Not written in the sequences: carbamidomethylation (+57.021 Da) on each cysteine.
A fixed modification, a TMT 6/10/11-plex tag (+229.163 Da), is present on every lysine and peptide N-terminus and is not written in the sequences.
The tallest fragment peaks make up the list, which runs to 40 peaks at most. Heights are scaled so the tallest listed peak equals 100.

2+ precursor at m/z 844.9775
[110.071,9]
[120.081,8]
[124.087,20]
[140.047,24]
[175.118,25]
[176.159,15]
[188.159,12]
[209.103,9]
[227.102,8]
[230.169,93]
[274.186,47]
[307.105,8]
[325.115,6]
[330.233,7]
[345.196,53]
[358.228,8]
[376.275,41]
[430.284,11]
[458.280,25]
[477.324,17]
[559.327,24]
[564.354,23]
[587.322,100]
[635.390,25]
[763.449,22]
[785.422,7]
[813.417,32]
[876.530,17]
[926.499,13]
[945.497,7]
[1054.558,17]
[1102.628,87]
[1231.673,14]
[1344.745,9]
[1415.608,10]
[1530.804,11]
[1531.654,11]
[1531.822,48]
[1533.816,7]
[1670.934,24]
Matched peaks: 376.275 y1, 477.324 y2, 564.354 y3, 635.390 y4, 763.449 y5, 876.530 y6, 1102.628 y8, 1231.673 y9, 1344.745 y10, 345.196 b1, 458.280 b2, 587.322 b3, 813.417 b5, 926.499 b6, 1054.558 b7, 430.284 a2, 559.327 a3, 785.422 a5, 227.102 EP internal, 230.169 tag ion
Candidate sequences: {"DLEPEIQASTK": "99%"}
Molecular formula: C68[13C]8H127N15[15N]2O25
Monoisotopic mass: 1687.9398 Da
Precursor mass error: +0.4 ppm
Intensity explained: 67%
Bonds covered: 9 of 10
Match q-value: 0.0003
Protein: Sidoreflexin (NEMVEDRAFT_v1g98958, A7RZJ3)
Position in protein: 313-323
Precursor neutral mass: 1687.940 Da

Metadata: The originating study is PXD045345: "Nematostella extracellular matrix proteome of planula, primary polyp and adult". Source species: Nematostella vectensis. The peptides come from proteins digested with trypsin. Mass spectrometer used: Q Exactive.